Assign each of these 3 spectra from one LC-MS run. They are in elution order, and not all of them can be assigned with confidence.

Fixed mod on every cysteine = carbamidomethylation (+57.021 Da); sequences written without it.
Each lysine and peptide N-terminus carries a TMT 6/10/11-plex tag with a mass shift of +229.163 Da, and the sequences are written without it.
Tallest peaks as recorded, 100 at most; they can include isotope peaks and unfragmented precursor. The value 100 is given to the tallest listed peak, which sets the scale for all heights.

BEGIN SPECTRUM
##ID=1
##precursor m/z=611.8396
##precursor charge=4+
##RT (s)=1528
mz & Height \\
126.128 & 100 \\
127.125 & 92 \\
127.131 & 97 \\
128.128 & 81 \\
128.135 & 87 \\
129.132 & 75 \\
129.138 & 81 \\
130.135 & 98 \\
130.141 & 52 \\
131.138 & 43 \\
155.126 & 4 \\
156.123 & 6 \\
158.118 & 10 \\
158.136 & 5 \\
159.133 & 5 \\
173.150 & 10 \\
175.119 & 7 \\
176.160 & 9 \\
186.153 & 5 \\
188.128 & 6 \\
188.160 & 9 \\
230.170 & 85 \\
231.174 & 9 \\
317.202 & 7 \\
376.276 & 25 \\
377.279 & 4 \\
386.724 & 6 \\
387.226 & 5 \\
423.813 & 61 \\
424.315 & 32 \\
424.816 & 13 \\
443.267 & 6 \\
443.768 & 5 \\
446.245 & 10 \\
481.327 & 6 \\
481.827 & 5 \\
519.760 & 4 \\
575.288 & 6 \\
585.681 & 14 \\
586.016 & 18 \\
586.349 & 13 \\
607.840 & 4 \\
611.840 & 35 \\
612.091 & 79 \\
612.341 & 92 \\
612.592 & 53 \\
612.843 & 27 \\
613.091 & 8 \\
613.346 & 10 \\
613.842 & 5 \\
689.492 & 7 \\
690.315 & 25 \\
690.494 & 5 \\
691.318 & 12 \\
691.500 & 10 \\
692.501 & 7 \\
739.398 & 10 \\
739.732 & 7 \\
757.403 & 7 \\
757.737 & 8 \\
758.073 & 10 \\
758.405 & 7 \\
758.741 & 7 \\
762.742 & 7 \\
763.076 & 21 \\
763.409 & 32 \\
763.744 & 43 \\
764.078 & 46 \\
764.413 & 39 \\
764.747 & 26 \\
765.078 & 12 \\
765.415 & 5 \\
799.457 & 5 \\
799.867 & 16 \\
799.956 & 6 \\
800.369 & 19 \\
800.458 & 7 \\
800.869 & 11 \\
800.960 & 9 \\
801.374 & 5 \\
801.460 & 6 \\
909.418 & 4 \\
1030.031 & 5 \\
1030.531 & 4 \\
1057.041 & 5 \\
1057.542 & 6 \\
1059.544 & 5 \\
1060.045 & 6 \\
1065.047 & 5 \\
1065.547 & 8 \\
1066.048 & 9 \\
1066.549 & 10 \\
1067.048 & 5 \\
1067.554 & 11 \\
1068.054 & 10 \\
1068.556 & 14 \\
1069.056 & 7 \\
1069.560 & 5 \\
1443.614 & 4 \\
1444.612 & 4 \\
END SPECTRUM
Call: SEEDM[+31.9898]KGSEDLKK
Posterior probability: 0.90
Elemental formula: C92[13C]16H182N20[15N]4O36S
Mass error: +0.2 ppm
Source protein: Myoglobin (Mb, P04247)
Location: 52-64
Explained peaks: 126.128 is reporter ion, 127.125 is reporter ion, 127.131 is reporter ion, 128.128 is reporter ion, 128.135 is reporter ion, 129.132 is reporter ion, 129.138 is reporter ion, 130.135 is reporter ion, 130.141 is reporter ion, 131.138 is reporter ion, 230.170 is cleaved tag, 231.174 is cleaved tag isotope, 317.202 is b1, 376.276 is y1, 377.279 is y1 isotope, 423.813 is y3++, 424.315 is y3++ isotope, 424.816 is y3++ 2nd isotope, 446.245 is b2, 481.327 is y4++, 481.827 is y4++ isotope, 575.288 is b3, 585.681 is y9+++, 586.016 is y9+++ isotope, 586.349 is y9+++ 2nd isotope, 611.840 is parent++++, 612.091 is parent++++ isotope, 612.341 is parent++++ 2nd isotope, 612.592 is parent++++ 3rd isotope, 690.315 is b4, 691.318 is b4 isotope, 799.867 is b10++, 800.369 is b10++ isotope, 800.869 is b10++ 2nd isotope, 801.374 is b10++ 3rd isotope

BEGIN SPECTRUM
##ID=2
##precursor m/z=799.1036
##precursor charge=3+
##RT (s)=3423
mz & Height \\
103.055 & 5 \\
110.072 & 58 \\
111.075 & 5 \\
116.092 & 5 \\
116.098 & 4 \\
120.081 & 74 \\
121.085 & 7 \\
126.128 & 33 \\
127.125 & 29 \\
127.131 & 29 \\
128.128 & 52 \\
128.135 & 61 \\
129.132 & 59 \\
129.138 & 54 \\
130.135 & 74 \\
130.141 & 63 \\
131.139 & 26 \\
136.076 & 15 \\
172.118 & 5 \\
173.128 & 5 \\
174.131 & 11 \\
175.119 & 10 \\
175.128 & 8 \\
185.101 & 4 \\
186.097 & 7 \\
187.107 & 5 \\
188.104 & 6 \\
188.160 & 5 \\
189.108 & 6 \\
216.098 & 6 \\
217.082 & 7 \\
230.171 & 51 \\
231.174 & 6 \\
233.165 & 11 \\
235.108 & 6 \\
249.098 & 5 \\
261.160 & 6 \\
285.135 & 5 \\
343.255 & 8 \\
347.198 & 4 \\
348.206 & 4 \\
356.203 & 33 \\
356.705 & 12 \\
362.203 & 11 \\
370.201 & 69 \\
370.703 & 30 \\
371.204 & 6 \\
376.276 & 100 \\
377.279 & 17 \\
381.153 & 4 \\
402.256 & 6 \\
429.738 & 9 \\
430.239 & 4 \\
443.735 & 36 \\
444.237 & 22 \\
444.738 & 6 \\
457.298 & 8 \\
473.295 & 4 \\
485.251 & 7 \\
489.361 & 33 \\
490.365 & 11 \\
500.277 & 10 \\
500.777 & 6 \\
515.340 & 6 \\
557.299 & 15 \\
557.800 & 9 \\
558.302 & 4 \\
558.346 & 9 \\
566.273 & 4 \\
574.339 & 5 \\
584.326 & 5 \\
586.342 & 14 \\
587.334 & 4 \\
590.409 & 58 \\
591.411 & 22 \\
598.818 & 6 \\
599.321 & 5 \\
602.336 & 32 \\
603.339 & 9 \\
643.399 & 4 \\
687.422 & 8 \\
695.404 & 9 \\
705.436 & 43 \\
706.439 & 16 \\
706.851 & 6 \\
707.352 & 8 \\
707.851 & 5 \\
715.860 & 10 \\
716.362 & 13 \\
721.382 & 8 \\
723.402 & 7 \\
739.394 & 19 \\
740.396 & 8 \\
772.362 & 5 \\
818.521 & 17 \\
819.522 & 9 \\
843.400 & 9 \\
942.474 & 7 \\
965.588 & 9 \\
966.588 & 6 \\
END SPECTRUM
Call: LNEH[+15.9949]FLNTTDFLDTIK
Posterior probability: 0.70
Next best: something else (confidence 0.30)
Explained peaks: 110.072 is immonium H, 111.075 is immonium H isotope, 120.081 is immonium F, 121.085 is immonium F isotope, 126.128 is reporter ion, 127.125 is reporter ion, 127.131 is reporter ion, 128.128 is reporter ion, 128.135 is reporter ion, 129.132 is reporter ion, 129.138 is reporter ion, 130.135 is reporter ion, 130.141 is reporter ion, 131.139 is reporter ion, 188.104 is int NT-CO, 216.098 is int NT, 217.082 is int TD, 230.171 is cleaved tag, 231.174 is cleaved tag isotope, 233.165 is int FL-CO, 261.160 is int FL, 343.255 is b1, 370.201 is b4++, 370.703 is b4++ isotope, 371.204 is b4++ 2nd isotope, 376.276 is y1, 377.279 is y1 isotope, 443.735 is b5++, 444.237 is b5++ isotope, 444.738 is b5++ 2nd isotope, 457.298 is b2, 489.361 is y2, 490.365 is y2 isotope, 500.277 is b6++, 500.777 is b6++ isotope, 557.299 is b7++, 557.800 is b7++ isotope, 558.302 is b7++ 2nd isotope, 558.346 is a3, 586.342 is b3, 590.409 is y3, 591.411 is y3 isotope, 598.818 is b8-H2O++, 599.321 is b8-H2O++ isotope, 687.422 is y4-H2O, 705.436 is y4, 706.439 is y4 isotope, 706.851 is b10-H2O++, 707.352 is b10-NH3++, 707.851 is b10-NH3++ isotope, 715.860 is b10++, 716.362 is b10++ isotope, 721.382 is b4-H2O, 739.394 is b4, 740.396 is b4 isotope, 818.521 is y5, 819.522 is y5 isotope, 965.588 is y6, 966.588 is y6 isotope

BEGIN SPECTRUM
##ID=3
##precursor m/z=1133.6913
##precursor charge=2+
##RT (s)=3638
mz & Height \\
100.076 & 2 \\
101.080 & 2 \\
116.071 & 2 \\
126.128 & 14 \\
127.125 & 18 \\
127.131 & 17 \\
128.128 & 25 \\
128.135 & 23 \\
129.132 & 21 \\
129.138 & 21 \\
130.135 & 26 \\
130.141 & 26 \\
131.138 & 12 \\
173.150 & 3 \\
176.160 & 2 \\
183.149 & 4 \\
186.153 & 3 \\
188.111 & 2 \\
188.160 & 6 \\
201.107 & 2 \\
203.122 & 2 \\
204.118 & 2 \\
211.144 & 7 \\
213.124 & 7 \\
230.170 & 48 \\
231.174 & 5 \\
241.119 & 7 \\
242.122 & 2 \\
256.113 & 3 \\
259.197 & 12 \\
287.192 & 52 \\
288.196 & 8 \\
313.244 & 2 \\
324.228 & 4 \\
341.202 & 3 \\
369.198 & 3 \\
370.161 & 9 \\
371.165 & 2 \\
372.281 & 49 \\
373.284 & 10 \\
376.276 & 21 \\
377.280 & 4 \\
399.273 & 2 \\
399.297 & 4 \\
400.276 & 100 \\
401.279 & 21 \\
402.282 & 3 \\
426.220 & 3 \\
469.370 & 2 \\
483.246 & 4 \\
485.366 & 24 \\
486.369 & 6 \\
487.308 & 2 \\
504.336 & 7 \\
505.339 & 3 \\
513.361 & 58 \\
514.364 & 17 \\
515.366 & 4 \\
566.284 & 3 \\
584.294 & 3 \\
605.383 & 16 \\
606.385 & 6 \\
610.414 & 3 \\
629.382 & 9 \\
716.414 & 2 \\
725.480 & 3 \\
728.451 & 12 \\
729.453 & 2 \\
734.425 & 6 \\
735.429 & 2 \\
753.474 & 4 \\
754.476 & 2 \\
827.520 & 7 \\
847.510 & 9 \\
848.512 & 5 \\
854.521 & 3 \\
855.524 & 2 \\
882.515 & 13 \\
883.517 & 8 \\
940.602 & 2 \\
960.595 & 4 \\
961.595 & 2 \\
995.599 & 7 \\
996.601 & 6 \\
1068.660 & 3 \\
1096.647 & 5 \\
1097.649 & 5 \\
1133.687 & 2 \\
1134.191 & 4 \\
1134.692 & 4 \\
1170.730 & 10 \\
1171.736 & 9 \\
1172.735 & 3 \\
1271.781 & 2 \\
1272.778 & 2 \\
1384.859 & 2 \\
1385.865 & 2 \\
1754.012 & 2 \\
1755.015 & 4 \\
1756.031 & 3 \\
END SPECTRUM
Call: GLLPE[+14.0157]ELTPLILETQK
Posterior probability: 0.85
Next best: something else (confidence 0.15)
Elemental formula: C99[13C]8H182N20[15N]2O30
Mass error: +3.5 ppm
Source protein: Electron transfer flavoprotein subunit alpha, mitochondrial (Etfa, Q99LC5)
Location: 86-101
Explained peaks: 126.128 is reporter ion, 127.125 is reporter ion, 127.131 is reporter ion, 128.128 is reporter ion, 128.135 is reporter ion, 129.132 is reporter ion, 129.138 is reporter ion, 130.135 is reporter ion, 130.141 is reporter ion, 131.138 is reporter ion, 183.149 is int LP-CO, 211.144 is int LP, 213.124 is int PE[+14.0157]-CO, 230.170 is cleaved tag, 231.174 is cleaved tag isotope, 241.119 is int PE[+14.0157], 242.122 is int PE[+14.0157] isotope, 259.197 is a1, 287.192 is b1, 288.196 is b1 isotope, 324.228 is int LLP, 370.161 is int PE[+14.0157]E, 371.165 is int PE[+14.0157]E isotope, 372.281 is a2, 373.284 is a2 isotope, 376.276 is y1, 377.280 is y1 isotope, 400.276 is b2, 401.279 is b2 isotope, 402.282 is b2 2nd isotope, 483.246 is int LPE[+14.0157]E, 485.366 is a3, 486.369 is a3 isotope, 487.308 is y2-NH3, 504.336 is y2, 505.339 is y2 isotope, 513.361 is b3, 514.364 is b3 isotope, 515.366 is b3 2nd isotope, 584.294 is int PE[+14.0157]ELT, 605.383 is y3, 606.385 is y3 isotope, 610.414 is b4, 716.414 is y4-H2O, 725.480 is a5, 734.425 is y4, 735.429 is y4 isotope, 753.474 is b5, 754.476 is b5 isotope, 847.510 is y5, 848.512 is y5 isotope, 854.521 is a6, 855.524 is a6 isotope, 882.515 is b6, 883.517 is b6 isotope, 960.595 is y6, 961.595 is y6 isotope, 995.599 is b7, 996.601 is b7 isotope, 1096.647 is b8, 1097.649 is b8 isotope, 1133.687 is parent++, 1134.191 is parent++ isotope, 1134.692 is parent++ 2nd isotope, 1170.730 is y8, 1171.736 is y8 isotope, 1172.735 is y8 2nd isotope, 1271.781 is y9, 1272.778 is y9 isotope, 1384.859 is y10, 1385.865 is y10 isotope, 1754.012 is y13, 1755.015 is y13 isotope, 1756.031 is y13 2nd isotope

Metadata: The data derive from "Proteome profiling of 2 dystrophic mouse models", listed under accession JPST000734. Sample species: Mus musculus. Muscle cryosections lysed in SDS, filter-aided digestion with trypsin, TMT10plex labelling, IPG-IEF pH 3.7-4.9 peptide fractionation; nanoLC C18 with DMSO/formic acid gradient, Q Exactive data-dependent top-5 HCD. The sample: strain: C57BL/6 background; material: tibialis anterior muscle; health: mixed: healthy and Duchenne muscular dystrophy models; time: 16 weeks of age; multiplexed genotypes: wild type, mdx, mdx52 (3 mice each); fraction: IEF fraction 51. Peptides were produced with trypsin as the protease. Spectra from Q Exactive, fragmentation method HCD.